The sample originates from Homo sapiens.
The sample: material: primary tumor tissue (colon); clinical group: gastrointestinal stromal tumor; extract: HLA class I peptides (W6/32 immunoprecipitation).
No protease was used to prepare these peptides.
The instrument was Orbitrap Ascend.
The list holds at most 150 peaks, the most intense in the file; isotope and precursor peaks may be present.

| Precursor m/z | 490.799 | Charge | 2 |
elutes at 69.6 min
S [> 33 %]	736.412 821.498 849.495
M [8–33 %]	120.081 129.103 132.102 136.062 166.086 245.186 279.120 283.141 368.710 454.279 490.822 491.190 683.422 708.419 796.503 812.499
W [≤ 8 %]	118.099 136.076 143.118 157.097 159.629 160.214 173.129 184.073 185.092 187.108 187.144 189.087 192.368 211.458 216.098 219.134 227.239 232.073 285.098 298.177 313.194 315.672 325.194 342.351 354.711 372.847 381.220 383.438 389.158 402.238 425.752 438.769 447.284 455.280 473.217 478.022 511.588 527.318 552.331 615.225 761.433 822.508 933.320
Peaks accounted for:
* 132.102 = y1
* 157.097 = a2
* 185.092 = b2
* 245.186 = y2
* 283.141 = PGQ internal
* 298.177 = b3
* 368.710 = b7++
* 438.769 = y8-NH3++
* 447.284 = y8++
* 454.279 = b4
* 455.280 = b4 isotope
* 527.318 = y5
* 683.422 = y6
* 708.419 = a7
* 736.412 = b7
* 796.503 = y7
* 821.498 = a8
* 822.508 = a8 isotope
* 849.495 = b8
Proposed peptide: SPIRPGQLL (99%)
Mods: none; Chemical formula: C44H77N13O12; Calculated monoisotopic mass: 979.5815 Da; Intensity explained: 57%; Bonds covered: 6 of 8; Source protein: Hepatic leukemia factor (HLF, Q16534); Location: 146-154; Measured neutral mass: 979.583 Da